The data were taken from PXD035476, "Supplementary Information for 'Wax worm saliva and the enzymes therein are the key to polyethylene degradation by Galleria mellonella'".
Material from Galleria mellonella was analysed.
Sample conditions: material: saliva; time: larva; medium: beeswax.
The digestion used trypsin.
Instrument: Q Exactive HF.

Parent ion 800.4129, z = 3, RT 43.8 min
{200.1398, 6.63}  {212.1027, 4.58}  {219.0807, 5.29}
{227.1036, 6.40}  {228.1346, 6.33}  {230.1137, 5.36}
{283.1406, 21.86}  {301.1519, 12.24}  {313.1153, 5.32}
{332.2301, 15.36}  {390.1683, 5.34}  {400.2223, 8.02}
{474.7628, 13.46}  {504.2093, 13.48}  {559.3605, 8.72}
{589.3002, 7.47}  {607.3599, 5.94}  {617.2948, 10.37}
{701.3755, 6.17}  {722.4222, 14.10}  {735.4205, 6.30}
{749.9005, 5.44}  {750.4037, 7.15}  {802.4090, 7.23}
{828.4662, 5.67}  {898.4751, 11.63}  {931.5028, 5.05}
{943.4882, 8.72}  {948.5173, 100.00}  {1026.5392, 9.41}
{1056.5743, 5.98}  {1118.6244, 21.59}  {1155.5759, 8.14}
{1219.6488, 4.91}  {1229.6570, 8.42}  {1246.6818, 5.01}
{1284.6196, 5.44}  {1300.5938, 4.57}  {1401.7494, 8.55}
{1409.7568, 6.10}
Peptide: ATQVFLDNTYQGIPEYNIK(cam)K
Estimated confidence: 35%
Other candidates: none
Neutral mass: 2398.217 Da
Peaks accounted for: {"200.1398": "internal QV-28", "212.1027": "internal TQ-18", "227.1036": "internal PE", "228.1346": "internal QV", "230.1137": "internal TQ", "283.1406": "b(3)-18", "301.1519": "b(3)", "332.2301": "y(2)", "390.1683": "internal PEY", "400.2223": "b(4)", "474.7628": "y(7)(2+)", "504.2093": "internal PEYN", "559.3605": "y(4)", "617.2948": "internal PEYNI", "722.4222": "y(5)", "802.4090": "internal PEYNIK(cam)", "948.5173": "y(7)", "1118.6244": "y(9)", "1229.6570": "y(10)-17", "1246.6818": "y(10)", "1409.7568": "y(11)"}